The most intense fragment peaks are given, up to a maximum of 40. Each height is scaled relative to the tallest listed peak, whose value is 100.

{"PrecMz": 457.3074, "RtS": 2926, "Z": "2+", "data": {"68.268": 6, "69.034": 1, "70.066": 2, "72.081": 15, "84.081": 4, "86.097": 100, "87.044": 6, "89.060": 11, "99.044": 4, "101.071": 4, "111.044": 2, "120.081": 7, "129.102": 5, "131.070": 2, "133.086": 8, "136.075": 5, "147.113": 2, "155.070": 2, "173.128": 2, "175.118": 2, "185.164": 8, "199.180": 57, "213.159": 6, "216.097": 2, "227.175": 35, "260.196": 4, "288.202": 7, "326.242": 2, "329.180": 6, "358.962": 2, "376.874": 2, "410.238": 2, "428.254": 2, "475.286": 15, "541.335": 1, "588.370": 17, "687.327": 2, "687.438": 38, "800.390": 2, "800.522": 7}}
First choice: LLVLSQLK
Probability correct: 99%
Molecular formula: C43H80N10O11 | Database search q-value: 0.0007 | Stretches of unproven order: S5-Q6
Assigned peaks:
  72.081 imm. V
  84.081 imm. K-NH3
  86.097 imm. L/I
  101.071 imm. Q
  129.102 y1-H2O
  147.113 y1
  185.164 int LV-CO
  199.180 a2
  213.159 int LV
  216.097 int SQ
  227.175 b2
  260.196 y2
  326.242 b3
  329.180 int LSQ
  475.286 y4
  588.370 y5
  687.438 y6
  800.522 y7

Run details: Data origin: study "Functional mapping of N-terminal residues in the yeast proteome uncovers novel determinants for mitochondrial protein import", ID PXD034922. Species: Saccharomyces cerevisiae. Sample conditions: strain: BY4741; material: cells; genotype: NAT3-protein A tagged; treatment: bait Nat3p (NatB); extract: IgG affinity purification of translating ribosomes (sel-TRAP). Proteins were cut into peptides with trypsin. Instrument: Q Exactive, HCD.